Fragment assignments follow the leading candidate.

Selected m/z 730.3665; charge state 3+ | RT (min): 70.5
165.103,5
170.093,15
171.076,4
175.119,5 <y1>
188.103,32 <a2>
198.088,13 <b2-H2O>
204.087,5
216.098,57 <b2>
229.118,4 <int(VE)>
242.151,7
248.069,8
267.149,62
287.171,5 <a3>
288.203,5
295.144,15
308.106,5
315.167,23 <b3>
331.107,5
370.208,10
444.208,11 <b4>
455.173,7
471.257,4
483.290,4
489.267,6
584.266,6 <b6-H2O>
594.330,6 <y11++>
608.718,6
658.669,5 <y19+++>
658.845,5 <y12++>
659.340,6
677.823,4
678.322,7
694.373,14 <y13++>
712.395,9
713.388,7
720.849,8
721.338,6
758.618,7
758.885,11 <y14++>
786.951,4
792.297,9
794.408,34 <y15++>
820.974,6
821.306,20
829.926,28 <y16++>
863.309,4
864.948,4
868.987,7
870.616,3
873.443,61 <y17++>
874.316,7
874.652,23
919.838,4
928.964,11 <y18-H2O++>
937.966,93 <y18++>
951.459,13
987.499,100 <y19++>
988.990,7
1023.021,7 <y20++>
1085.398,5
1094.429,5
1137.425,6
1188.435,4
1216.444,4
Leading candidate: [Carbamidomethyl]-SAVESAAEAETRPSTSAKPSR
Estimated confidence: 85%
Formula: C88H149N29O36
Calculated monoisotopic mass: 2188.0720 Da
Error: +2.6 ppm
Intensity explained: 60%
Cleavages seen: 11 of 20
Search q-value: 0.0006

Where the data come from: Sample details: organism: Synechococcus; treatment: cyanophage infection. Proteolysis: trypsin. Instrument used: Q Exactive. Fragmentation used: HCD.